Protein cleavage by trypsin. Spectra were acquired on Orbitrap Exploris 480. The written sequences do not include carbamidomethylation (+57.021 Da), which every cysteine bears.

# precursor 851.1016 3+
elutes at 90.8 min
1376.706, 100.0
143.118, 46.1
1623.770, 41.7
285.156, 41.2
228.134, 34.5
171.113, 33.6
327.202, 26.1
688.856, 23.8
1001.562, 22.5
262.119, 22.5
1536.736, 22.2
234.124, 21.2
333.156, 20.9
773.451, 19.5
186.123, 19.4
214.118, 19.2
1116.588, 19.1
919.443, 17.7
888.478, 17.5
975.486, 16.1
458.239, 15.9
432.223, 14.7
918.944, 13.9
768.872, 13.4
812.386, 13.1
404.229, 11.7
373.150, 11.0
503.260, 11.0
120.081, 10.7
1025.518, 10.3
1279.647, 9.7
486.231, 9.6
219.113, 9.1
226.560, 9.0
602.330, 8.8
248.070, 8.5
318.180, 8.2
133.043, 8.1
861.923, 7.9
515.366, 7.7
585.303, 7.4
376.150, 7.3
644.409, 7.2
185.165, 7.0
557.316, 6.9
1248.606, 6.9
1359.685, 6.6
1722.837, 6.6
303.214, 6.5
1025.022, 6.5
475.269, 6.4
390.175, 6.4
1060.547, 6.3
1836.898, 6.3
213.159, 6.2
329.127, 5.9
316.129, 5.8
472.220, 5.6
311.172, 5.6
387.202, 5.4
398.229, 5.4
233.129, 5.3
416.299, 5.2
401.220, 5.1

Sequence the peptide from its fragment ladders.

The precursor sits at m/z 851.1016 with charge 3+, so the neutral mass is 2550.283 Da.

Reading from the C-terminal end, the y series starts at water plus a proton (19.018):
y2 303.214: +284.196 = a gap consistent with K + R
y3 416.299: +113.085 = L/I
y4 515.366: +99.067 = V
y5 644.409: +129.043 = E
y6 773.451: +129.042 = E
y7 888.478: +115.027 = D
y8 1001.562: +113.084 = L/I
y9 1116.588: +115.026 = D
y10 1279.647: +163.059 = Y
y11 1376.706: +97.059 = P
y12 1536.736: +160.030 = C(+57.02)
y13 1623.770: +87.034 = S
y14 1722.837: +99.067 = V
Subtract the last y ion from the whole peptide (MH+): 828.45 = an open gap

b ions read from the N-terminal end; the starting point is a proton (1.007):
b2 171.113: +170.106 = a gap consistent with A + V, or G + L/I
b3 285.156: +114.043 = N
b4 432.223: +147.067 = F
b5 503.260: +71.037 = A
b6 602.330: +99.070 = V

Joining the ladders at b 602.330 and y 1722.837: 227.13 = a gap consistent with A + R, or L/I + N, or Q + V

Together the steps give [170.106 Da]NFAV[227.13 Da]VSCPYDLDEEVL[284.196 Da], with each open stretch written as its mass. Read L as L or I.

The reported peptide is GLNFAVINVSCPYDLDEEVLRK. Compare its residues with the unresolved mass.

The gap of 170.106 is GL, calculated 170.106.
The gap of 227.13 is IN, calculated 227.127.
The gap of 284.196 is RK, calculated 284.196.
Peptide mass: 2550.279 Da (calculated).

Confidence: firm
Matched peaks: Imm-F 120.081, Imm-C(cam) 133.043, a2+ 143.118, b2+ 171.113, internal VI-CO 185.165, internal NV-CO 186.123, internal VI 213.159, internal NV 214.118, internal FA 219.113, internal LN 228.134, internal NF-CO 234.124, internal SC 248.070, internal NF 262.119, b3+ 285.156, y2+ 303.214, internal FAV 318.180, internal VIN 327.202, internal NFA 333.156, internal PYD 376.150, a4+ 404.229, y3+ 416.299, b4+ 432.223, a5+ 475.269, b5-NH3+ 486.231, b5+ 503.260, y4+ 515.366, b6-NH3+ 585.303, b6+ 602.330, y5+ 644.409, y11++ 688.856, y12++ 768.872, y6+ 773.451, y13++ 812.386, y14++ 861.923, y7+ 888.478, y15++ 918.944, y15++ isotope 919.443, y16++ 975.486, y8+ 1001.562, y17++ 1025.022, y17++ isotope 1025.518, y18++ 1060.547, y9+ 1116.588, y10+ 1279.647, y11-NH3+ 1359.685, y11+ 1376.706, y12+ 1536.736, y13+ 1623.770, y14+ 1722.837